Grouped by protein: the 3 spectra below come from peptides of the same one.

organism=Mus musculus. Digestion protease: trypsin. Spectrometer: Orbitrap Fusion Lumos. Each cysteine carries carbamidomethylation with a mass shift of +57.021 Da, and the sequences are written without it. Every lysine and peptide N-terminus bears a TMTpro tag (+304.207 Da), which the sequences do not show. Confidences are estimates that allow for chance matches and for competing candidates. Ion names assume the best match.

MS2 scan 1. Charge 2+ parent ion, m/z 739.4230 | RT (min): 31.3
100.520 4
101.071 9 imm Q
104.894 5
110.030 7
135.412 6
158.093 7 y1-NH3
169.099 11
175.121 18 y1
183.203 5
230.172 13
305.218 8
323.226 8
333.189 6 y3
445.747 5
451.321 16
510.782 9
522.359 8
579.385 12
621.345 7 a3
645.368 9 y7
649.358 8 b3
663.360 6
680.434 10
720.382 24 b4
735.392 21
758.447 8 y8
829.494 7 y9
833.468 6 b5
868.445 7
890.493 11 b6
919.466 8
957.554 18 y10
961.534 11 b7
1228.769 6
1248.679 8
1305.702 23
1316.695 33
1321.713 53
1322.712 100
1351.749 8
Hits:
1. SEQAIGAIAASR (99%)

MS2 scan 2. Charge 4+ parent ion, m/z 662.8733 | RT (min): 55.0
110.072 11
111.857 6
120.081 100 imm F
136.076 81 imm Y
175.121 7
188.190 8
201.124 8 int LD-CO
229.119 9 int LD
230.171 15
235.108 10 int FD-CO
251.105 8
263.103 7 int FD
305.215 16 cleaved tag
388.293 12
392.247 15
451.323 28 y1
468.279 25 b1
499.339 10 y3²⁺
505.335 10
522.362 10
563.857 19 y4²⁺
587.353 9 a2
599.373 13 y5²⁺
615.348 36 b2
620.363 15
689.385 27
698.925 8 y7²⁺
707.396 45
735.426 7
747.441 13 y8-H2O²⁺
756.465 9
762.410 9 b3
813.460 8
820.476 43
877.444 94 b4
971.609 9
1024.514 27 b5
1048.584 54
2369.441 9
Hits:
1. YFFDFLDAQAENKK (99%)

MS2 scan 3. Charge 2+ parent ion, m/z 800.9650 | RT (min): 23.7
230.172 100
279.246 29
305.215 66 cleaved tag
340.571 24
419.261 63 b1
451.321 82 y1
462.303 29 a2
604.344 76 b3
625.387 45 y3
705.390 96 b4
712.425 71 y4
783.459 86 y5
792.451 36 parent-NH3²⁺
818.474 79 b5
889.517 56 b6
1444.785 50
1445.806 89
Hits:
1. NANTIASSSK (99%)

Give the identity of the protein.
Plexin-C1 (Plxnc1, Q9QZC2).